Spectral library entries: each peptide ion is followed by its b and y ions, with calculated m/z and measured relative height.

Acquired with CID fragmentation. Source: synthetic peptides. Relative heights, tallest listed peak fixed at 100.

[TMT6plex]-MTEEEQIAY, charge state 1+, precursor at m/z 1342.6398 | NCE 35
462.258 2 b2
591.301 8 b3
720.344 13 b4
849.386 25 b5
977.445 84 b6
1090.529 100 b7
1161.566 84 b8

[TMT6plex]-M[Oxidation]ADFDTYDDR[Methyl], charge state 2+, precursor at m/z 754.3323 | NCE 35
304.162 89 y2
377.206 4 b1
419.188 1 y3
448.243 2 b2
473.201 9 y7^2
530.715 7 y8^2
563.270 37 b3
582.252 2 y4
683.299 86 y5
710.338 5 b4
798.326 6 y6
825.365 54 b5
926.413 5 b6
945.395 68 y7
1060.422 7 y8
1089.476 4 b7
1131.459 7 y9
1204.503 100 b8
1319.530 29 b9

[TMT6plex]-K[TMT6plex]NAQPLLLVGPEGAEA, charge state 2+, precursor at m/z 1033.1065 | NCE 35
573.251 28 y6
587.428 3 b1
630.273 54 y7
668.939 57 b8^2
701.471 6 b2
718.474 65 b9^2
729.341 15 y8
746.984 28 b10^2
772.508 8 b3
795.511 4 b11^2
842.425 18 y9
860.032 31 b12^2
888.543 27 b13^2
900.567 53 b4
924.061 31 b14^2
955.509 14 y10
988.583 82 b15^2
997.620 11 b5
1110.703 19 b6
1165.646 18 y12
1223.788 49 b7
1336.872 49 b8
1364.742 1 y14
1435.940 100 b9
1478.785 3 y15
1492.962 26 b10
1776.078 1 b13

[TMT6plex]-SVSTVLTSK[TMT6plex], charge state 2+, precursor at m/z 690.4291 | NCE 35
317.202 29 b1
376.276 36 y1
388.758 2 y5^2
416.271 33 b2
463.308 50 y2
503.303 36 b3
564.355 79 y3
604.350 49 b4
677.440 100 y4
703.419 52 b5
776.508 40 y5
816.503 70 b6
877.556 30 y6
917.551 31 b7
964.588 71 y7
1004.583 8 b8
1063.656 26 y8

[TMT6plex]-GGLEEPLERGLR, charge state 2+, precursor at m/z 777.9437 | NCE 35
287.192 3 b1
344.213 6 b2
345.224 27 y3
420.756 5 y7^2
457.297 16 b3
485.277 3 y8^2
501.326 20 y4
549.799 3 y9^2
586.340 68 b4
605.835 19 b9^2
606.341 14 y10^2
630.368 5 y5
634.346 4 b10^2
634.852 9 y11^2
690.888 22 b11^2
715.382 100 b5
812.435 3 b6
840.505 61 y7
925.519 11 b7
969.548 29 y8
1054.562 44 b8
1098.590 4 y9
1210.663 11 b9
1211.674 7 y10
1267.684 2 b10
1268.696 3 y11
1380.768 15 b11

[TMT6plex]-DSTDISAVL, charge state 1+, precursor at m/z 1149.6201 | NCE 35
345.197 2 b1
432.229 2 b2
533.277 3 b3
648.304 46 b4
761.388 23 b5
848.420 18 b6
919.457 50 b7
1018.525 100 b8

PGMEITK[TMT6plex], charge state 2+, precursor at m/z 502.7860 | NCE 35
155.081 3 b2
286.122 8 b3
376.276 36 y1
415.165 41 b4
425.749 3 y5^2
454.260 2 y6^2
477.323 100 y2
528.249 25 b5
590.407 47 y3
629.296 9 b6
719.450 21 y4
850.491 6 y5
907.512 7 y6

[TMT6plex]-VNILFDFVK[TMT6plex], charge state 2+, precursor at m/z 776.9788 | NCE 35
329.239 19 b1
376.276 41 y1
442.758 3 y5^2
443.282 25 b2
475.344 14 y2
555.842 4 y7^2
556.366 41 b3
612.863 2 y8^2
622.413 95 y3
669.450 52 b4
737.440 30 y4
816.518 20 b5
884.508 48 y5
931.545 100 b6
997.592 48 y6
1078.613 18 b7
1110.676 13 y7
1177.682 23 b8
1224.719 41 y8

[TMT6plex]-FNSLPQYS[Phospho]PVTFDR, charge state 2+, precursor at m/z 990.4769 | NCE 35
290.146 1 y2
377.239 12 b1
437.214 6 y3
451.194 2 y7^2
491.282 12 b2
532.726 3 y8^2
538.262 10 y4
578.314 24 b3
596.755 2 y9^2
637.330 5 y5
645.282 8 y10^2
691.398 78 b4
701.824 13 y11^2
734.383 100 y6
745.340 4 y12^2
788.450 9 b5
802.361 45 y13^2
901.382 27 y7
916.509 31 b6
1064.445 10 y8
1079.572 13 b7
1192.503 26 y9
1246.571 5 b8
1289.556 39 y10
1343.623 4 b9
1402.640 4 y11
1442.692 5 b10
1489.672 3 y12
1603.715 5 y13
1690.808 2 b12
1805.835 9 b13

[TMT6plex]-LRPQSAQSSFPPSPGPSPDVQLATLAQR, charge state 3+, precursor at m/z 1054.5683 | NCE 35
343.254 2 b1
374.215 1 y3
487.299 2 y4
499.355 2 b2
505.801 3 b7^2
549.317 2 b8^2
588.346 3 y5
592.833 8 b9^2
606.341 2 y11^2
659.383 3 y6
666.367 16 b10^2
698.383 3 y13^2
714.893 5 b11^2
724.467 3 b4
726.894 2 y14^2
763.420 1 b12^2
772.468 3 y7
775.420 29 y15^2
806.936 17 b13^2
811.499 2 b5
818.936 4 y16^2
855.462 2 b14^2
867.463 2 y17^2
882.536 2 b6
883.973 7 b15^2
900.526 6 y8
915.989 100 y18^2
932.499 1 b16^2
976.015 4 b17^2
989.523 4 y19^2
999.595 11 y9
1010.594 4 b7
1024.542 1 b18^2
1033.039 15 y20^2
1082.055 7 b19^2
1097.626 1 b8
1114.621 2 y10
1131.589 2 b20^2
1184.658 4 b9
1195.619 2 b21^2
1211.674 7 y11
1252.161 2 b22^2
1287.679 2 b23^2
1298.706 2 y12
1331.727 45 b10
1332.175 29 y26^2
1338.203 1 b24^2
1394.745 2 b25^2
1395.759 6 y13
1410.225 5 y27^2
1428.780 1 b11
1430.264 1 b26^2
1452.781 3 y14
1494.293 2 b27^2
1549.833 13 y15
1612.865 14 b13
1636.865 2 y16
1733.918 4 y17
1766.939 1 b15
1830.971 4 y18